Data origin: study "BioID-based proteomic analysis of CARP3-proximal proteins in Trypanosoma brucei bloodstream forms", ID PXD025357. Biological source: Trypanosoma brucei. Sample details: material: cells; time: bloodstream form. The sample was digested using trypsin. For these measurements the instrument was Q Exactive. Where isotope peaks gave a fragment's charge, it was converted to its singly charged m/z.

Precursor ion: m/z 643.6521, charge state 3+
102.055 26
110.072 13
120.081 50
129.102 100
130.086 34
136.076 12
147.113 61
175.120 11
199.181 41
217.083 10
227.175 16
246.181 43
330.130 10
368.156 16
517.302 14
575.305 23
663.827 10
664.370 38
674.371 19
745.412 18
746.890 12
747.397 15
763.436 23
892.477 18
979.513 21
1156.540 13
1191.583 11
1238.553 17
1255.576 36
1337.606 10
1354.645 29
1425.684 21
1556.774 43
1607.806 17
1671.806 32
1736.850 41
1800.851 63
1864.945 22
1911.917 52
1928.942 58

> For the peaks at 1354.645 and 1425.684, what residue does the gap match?
gap=71.039; residue=alanine (A); residue mass=71.037

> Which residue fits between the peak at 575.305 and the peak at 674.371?
The gap equals 99.066 and corresponds to valine (V), which has a residue mass of 99.068.

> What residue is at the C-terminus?
Lysine, written K.

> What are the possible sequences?
- KEDVRDM(+15.99)FFAVAEEVK - 99%

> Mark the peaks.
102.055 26 imm. E
110.072 13 none
120.081 50 imm. F
129.102 100 y1-H2O
130.086 34 y1-NH3
136.076 12 none
147.113 61 y1
175.120 11 none
199.181 41 none
217.083 10 none
227.175 16 none
246.181 43 y2
330.130 10 int AEE
368.156 16 none
517.302 14 none
575.305 23 y5
663.827 10 none
664.370 38 none
674.371 19 y6
745.412 18 y7
746.890 12 none
747.397 15 none
763.436 23 none
892.477 18 y8
979.513 21 none
1156.540 13 none
1191.583 11 b10-CH4SO
1238.553 17 b10-NH3
1255.576 36 b10
1337.606 10 none
1354.645 29 b11
1425.684 21 b12
1556.774 43 y13
1607.806 17 y14-CH4SO
1671.806 32 y14
1736.850 41 y15-CH4SO
1800.851 63 y15
1864.945 22 none
1911.917 52 none
1928.942 58 precursor

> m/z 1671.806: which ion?
The peak at m/z 1671.806 comes from y14, that is, the last 14 residues (DVRDMFFAVAEEVK), charge 1+.

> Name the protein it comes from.
Acetyl-CoA carboxylase, putative (Tb08.10K10.720, Q57YR7), residues 234 to 249.